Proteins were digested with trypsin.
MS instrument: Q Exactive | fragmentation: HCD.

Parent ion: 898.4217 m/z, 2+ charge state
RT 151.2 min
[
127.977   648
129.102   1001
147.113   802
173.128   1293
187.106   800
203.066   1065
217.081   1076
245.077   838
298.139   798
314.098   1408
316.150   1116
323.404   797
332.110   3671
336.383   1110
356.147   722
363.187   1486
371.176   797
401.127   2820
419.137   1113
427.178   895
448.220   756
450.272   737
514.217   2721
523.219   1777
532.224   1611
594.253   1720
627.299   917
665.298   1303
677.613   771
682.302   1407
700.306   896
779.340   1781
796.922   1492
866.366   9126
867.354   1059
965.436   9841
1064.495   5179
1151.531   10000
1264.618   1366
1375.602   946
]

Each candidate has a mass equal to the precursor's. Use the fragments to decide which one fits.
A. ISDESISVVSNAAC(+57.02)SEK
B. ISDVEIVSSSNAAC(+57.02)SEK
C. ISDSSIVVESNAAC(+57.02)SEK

(A)

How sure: near certain
Peak assignments: 147.113 y1 | 363.187 y3 | 523.219 y4 | 594.253 y5 | 665.298 y6 | 779.340 y7 | 866.366 y8 | 965.436 y9 | 1064.495 y10 | 1151.531 y11 | 1264.618 y12 | 316.150 b3 | 532.224 b5 | 129.102 y1-H2O | 298.139 b3-H2O | 427.178 b4-H2O | 514.217 b5-H2O | 627.299 b6-H2O | 173.128 a2 | 187.106 internal SV | 203.066 internal SD | 217.081 internal ES | 245.077 internal DE | 314.098 internal SDE-H2O | 332.110 internal SDE | 419.137 internal SDES